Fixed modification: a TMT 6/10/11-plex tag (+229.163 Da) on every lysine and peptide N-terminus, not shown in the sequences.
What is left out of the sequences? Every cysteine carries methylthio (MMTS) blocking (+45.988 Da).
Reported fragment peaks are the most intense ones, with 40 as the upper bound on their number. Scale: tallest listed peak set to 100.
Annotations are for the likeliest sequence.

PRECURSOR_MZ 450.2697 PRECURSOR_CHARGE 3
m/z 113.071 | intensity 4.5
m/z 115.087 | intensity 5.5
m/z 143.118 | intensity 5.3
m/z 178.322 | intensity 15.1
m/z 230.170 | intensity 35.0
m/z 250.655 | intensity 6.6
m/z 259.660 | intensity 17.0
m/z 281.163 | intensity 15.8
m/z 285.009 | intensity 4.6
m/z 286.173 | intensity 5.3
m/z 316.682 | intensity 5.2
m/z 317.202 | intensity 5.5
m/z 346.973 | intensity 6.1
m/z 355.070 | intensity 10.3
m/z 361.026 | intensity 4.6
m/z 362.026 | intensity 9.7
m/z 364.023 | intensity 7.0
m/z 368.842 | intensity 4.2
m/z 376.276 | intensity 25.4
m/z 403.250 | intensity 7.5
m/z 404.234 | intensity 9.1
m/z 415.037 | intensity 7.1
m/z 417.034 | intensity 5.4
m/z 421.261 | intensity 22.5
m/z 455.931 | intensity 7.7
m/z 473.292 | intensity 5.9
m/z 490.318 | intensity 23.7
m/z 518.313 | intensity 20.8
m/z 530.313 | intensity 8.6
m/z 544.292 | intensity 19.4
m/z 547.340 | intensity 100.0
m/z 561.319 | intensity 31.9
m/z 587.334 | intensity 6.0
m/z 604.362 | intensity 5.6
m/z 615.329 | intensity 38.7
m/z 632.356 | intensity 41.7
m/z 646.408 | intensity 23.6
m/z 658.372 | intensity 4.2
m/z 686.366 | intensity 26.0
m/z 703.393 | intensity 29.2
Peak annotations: 547.340 y_3; 632.356 b_4; 615.329 b_4-NH3; 230.170 whole tag; 561.319 b_3; 703.393 b_5; 686.366 b_5-NH3; 376.276 y_1; 490.318 y_2; 646.408 y_4; 544.292 b_3-NH3; 281.163 b_3++; 404.234 b_2; 530.313 y_3-NH3; 473.292 y_7++; 604.362 a_4; 317.202 b_1; 316.682 b_4++
Interpretation: SSR(cit)AAVGNK
Estimated probability: 90%
Chemical formula: C51[13C]8H103N15[15N]2O18
Mass error: -0.2 ppm
Bonds covered: 8 of 8
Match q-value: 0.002
Protein match: Sarcoplasmic/endoplasmic reticulum calcium ATPase 1 (Atp2a1, Q8R429)
Position in protein: 503-511
Species: Mus musculus
Precursor neutral mass: 1347.787 Da
Order taken from the database: none

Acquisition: The specimen is from Mus musculus. Experimental condition: strain: C57BL/6J; material: quadriceps muscle; extract: TiO2 phosphopeptide enrichment (acetyl-lysine flow-through); sex: male; mixed groups: young, aged, aged + Corylin, pooled reference. The proteins underwent trypsin digestion. Acquisition was done on Orbitrap Fusion Lumos.